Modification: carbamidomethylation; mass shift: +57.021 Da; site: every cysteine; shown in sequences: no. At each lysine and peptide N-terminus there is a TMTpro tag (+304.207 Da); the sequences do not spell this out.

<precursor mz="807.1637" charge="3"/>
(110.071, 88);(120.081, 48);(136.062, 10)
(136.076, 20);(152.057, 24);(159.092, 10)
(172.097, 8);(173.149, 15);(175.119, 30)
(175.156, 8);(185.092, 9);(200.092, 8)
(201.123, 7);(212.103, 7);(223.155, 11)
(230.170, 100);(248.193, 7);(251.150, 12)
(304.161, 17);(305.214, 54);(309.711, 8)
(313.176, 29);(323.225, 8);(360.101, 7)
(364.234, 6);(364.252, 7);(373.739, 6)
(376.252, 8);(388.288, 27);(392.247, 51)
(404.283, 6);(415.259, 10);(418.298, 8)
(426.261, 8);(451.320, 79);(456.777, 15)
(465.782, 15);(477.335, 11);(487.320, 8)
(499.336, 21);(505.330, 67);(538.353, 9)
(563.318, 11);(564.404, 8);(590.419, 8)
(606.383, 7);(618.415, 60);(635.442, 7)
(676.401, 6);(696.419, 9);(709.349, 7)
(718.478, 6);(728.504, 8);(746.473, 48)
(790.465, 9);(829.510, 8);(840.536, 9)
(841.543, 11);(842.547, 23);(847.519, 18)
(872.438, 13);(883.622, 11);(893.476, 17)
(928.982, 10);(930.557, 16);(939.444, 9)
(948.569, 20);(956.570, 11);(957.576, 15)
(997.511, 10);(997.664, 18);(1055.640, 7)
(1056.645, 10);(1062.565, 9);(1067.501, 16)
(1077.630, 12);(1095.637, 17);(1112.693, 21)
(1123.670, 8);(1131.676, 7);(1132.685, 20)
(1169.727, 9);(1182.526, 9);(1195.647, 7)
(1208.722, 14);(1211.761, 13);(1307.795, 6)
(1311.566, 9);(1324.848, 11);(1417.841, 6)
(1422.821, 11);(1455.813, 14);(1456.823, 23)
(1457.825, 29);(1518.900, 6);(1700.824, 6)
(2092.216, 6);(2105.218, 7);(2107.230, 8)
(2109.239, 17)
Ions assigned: y1 (451.320), y2 (883.622), y3 (997.664), y3^2 (499.336), y4 (1112.693), y5 (1211.761), y5^2 (606.383), y6 (1324.848), b1 (392.247), b2 (505.330), b3 (618.415), b4 (746.473), b5 (847.519), b6 (948.569), b7 (1095.637), b8 (1208.722), b9 (1307.795), b10 (1422.821), b2-18 (487.320), b5-18 (829.510), b6-18 (930.557), b7-18 (1077.630), a1 (364.252), a2 (477.335), a3 (590.419), a4 (718.478), immonium F (120.081), tag ion (305.214)
Hits:
1) SLLQTTFLVDNKK 99%
Share of listed intensity explained: 40% | Cleavages seen: 12 of 12 | Protein match: N-alpha-acetyltransferase 35, NatC auxiliary subunit (NAA35, Q5VZE5) | Location: 369-381 | Species: Homo sapiens | Observed mass: 2418.469 Da | Residues whose order the peaks leave open: none

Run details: Sampled organism(s): Homo sapiens. Digest: trypsin. MS instrument: Orbitrap Exploris 480 | fragmentation: HCD.